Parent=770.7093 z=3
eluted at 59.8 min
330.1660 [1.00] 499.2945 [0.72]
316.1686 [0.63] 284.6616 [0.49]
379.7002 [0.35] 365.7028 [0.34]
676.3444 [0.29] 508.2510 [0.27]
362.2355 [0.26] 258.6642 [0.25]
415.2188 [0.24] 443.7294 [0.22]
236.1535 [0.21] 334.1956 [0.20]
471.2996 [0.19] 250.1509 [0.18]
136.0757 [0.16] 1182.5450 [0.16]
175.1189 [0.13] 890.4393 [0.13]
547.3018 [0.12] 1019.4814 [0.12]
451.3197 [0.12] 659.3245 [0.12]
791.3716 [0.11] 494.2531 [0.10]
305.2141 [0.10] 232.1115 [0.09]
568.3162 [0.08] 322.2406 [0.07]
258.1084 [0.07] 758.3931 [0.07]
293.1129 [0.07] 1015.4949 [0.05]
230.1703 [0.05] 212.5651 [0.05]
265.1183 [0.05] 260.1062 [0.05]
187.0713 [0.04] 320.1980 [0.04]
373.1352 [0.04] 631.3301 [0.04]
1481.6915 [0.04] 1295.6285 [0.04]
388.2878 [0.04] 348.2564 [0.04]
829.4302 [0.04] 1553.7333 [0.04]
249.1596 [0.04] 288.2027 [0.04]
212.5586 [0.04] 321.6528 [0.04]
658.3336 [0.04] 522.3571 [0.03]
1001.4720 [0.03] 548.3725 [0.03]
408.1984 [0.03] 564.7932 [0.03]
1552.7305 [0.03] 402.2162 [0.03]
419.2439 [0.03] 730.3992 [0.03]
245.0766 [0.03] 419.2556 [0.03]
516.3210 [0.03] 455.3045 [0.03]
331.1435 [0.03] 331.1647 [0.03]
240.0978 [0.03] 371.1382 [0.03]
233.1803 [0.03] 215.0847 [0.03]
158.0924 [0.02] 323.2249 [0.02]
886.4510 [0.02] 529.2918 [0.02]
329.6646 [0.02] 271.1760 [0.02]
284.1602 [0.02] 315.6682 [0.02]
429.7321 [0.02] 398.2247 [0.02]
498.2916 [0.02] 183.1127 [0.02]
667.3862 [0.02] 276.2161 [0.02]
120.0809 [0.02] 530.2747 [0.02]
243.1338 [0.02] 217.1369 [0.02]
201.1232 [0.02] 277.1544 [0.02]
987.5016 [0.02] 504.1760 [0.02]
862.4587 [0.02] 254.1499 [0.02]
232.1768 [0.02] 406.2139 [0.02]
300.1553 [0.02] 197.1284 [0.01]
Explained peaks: 175.1189 (y1 +R) | 288.2027 (y2 +L) | 419.2439 (y3 +M) | 547.3018 (y4 +Q) | 676.3444 (y5 +E) | 791.3716 (y6 +D) | 890.4393 (y7 +V) | 1019.4814 (y8 +E) | 1182.5450 (y9 +Y) | 1295.6285 (y10 +I) | 1481.6915 (y12 +GE) | 1552.7305 (y13 +A) | 362.2355 (b1 +(tmtpro)-G) | 499.2945 (b2 +H) | 250.1509 (b2^2+) | 659.3245 (b3 +C(cam)) | 330.1660 (b3^2+) | 758.3931 (b4 +V) | 379.7002 (b4^2+) | 829.4302 (b5 +A) | 415.2188 (b5^2+) | 886.4510 (b6 +G) | 443.7294 (b6^2+) | 1015.4949 (b7 +E) | 508.2510 (b7^2+) | 564.7932 (b8^2+ +I) | 158.0924 (y1-NH3) | 271.1760 (y2-NH3) | 402.2162 (y3-NH3) | 529.2918 (y4-H2O) | 530.2747 (y4-NH3) | 658.3336 (y5-H2O) | 1001.4720 (y8-H2O) | 406.2139 (b5-H2O^2+) | 471.2996 (a2) | 631.3301 (a3) | 730.3992 (a4) | 987.5016 (a7) | 187.0713 (internal-GE) | 232.1115 (internal-C(cam)V-CO) | 240.0978 (internal-EQ-H2O) | 243.1338 (internal-EI) | 245.0766 (internal-DE) | 249.1596 (internal-IY-CO) | 258.1084 (internal-EQ) | 260.1062 (internal-C(cam)V) | 265.1183 (internal-YE-CO) | 277.1544 (internal-IY) | 293.1129 (internal-YE) | 300.1553 (internal-GEI) | 331.1435 (internal-C(cam)VA) | 373.1352 (internal-DEQ) | 504.1760 (internal-DEQM) | 136.0757 (Imm-Y) | 305.2141 (tag ion) | 1553.7333 (y13 iso1)
Candidate peptides:
* (tmtpro)-GHC(cam)VAGEIYEVDEQMLR, probability 0.99
Chemical formula: C92[13C]7H157N25[15N]2O32S2
Theoretical neutral mass: 2309.1105 Da
Intensity explained: 65%
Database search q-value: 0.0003
Observed mass: 2309.106 Da

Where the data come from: Sample species: Rattus norvegicus. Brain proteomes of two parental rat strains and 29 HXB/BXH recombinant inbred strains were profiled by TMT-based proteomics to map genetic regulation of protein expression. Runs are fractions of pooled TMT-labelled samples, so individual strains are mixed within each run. The digest was prepared with trypsin. Instrument used: Orbitrap Fusion. Fragmentation used: HCD.